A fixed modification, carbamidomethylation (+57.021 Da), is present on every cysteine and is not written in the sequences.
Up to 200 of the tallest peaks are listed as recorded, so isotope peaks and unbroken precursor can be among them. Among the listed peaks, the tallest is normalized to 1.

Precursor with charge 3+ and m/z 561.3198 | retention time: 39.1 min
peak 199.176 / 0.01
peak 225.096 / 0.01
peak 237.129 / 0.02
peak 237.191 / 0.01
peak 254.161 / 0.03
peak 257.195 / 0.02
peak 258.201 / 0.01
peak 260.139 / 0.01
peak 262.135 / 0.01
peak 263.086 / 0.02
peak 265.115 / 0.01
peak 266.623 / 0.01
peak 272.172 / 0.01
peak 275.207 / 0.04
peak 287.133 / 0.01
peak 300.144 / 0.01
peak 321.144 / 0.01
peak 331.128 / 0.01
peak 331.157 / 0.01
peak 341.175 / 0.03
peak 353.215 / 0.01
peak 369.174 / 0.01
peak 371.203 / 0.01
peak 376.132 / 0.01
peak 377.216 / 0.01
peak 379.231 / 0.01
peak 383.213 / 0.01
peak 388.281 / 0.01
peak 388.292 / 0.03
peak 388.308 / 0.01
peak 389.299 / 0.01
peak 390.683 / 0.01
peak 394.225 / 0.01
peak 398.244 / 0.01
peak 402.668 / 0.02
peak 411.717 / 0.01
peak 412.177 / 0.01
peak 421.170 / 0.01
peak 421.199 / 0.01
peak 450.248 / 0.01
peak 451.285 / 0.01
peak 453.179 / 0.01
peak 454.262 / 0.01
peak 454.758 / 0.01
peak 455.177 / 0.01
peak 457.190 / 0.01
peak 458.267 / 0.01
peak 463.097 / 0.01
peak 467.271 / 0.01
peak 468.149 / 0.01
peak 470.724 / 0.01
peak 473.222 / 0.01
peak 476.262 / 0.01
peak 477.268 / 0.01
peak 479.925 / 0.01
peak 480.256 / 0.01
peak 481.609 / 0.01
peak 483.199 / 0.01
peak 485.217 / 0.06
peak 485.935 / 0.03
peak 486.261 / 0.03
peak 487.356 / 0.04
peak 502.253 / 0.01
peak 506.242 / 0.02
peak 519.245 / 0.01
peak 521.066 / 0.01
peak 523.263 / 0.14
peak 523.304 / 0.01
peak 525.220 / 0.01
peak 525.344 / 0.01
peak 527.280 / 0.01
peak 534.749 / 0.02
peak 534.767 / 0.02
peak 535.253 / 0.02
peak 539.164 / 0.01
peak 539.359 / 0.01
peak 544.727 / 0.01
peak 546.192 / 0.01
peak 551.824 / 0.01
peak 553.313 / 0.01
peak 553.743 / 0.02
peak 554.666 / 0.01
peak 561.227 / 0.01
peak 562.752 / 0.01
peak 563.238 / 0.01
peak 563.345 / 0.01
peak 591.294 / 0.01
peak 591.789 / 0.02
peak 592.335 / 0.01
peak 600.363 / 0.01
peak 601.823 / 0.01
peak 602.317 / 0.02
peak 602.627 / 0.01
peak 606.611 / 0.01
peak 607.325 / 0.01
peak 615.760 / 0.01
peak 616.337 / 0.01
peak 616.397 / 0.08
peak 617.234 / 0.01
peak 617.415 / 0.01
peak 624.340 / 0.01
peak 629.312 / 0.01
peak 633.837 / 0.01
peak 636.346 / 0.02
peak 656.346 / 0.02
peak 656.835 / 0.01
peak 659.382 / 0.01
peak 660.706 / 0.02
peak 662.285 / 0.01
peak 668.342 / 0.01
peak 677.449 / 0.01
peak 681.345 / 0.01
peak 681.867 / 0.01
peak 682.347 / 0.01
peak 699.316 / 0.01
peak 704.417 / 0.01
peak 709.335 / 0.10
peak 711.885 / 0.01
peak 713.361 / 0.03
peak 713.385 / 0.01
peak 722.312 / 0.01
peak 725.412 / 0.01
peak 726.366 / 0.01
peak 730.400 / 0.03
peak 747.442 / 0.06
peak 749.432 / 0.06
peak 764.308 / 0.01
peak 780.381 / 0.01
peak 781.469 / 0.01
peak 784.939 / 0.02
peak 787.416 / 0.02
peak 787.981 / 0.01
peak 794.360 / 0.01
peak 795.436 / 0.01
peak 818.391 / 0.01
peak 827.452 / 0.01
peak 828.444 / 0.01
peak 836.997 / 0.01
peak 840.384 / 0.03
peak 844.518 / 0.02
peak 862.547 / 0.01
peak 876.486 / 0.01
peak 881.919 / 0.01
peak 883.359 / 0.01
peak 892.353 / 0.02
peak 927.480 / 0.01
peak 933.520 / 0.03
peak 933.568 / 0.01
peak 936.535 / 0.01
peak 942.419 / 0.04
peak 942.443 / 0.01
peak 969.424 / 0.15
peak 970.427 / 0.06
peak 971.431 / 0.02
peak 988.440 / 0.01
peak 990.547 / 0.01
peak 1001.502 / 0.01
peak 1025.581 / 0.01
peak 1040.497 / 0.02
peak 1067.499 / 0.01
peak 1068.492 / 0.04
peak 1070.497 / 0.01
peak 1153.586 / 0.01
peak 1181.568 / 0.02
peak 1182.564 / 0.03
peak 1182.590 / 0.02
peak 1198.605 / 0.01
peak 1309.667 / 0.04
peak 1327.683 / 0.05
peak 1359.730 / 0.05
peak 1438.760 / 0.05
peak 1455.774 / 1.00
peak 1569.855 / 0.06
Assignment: LLPRPGDWMEVLKK
Reliability: firm, 99%
Modifications: none
Formula: C78H128N20O19S
Bonds covered: 9 of 13
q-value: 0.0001
Source protein: Thiol:disulfide interchange protein DsbD (CCNA_00217, A0A0H3C693)
Residues: 491-504
Fragment matches: 275.21 y2; 388.29 y3; 487.36 y4; 616.40 y5; 747.44 y6; 933.52 y7; 467.27 y7++; 601.82 y10++; 1455.77 y12; 784.94 y13++; 749.43 b7; 257.20 y2-H2O; 458.27 y7-H2O++; 1438.76 y12-NH3; 199.18 a2; 254.16 int(PR); 523.26 int(PRPGD); 709.34 int(PRPGDW); 389.30 y3 13C

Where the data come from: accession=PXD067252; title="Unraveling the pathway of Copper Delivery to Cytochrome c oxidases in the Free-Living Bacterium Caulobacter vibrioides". Organism: Caulobacter vibrioides NA1000. Experimental condition: strain: NA1000; material: whole cells. Peptides were generated by digestion with trypsin. Data were collected on timsTOF Pro.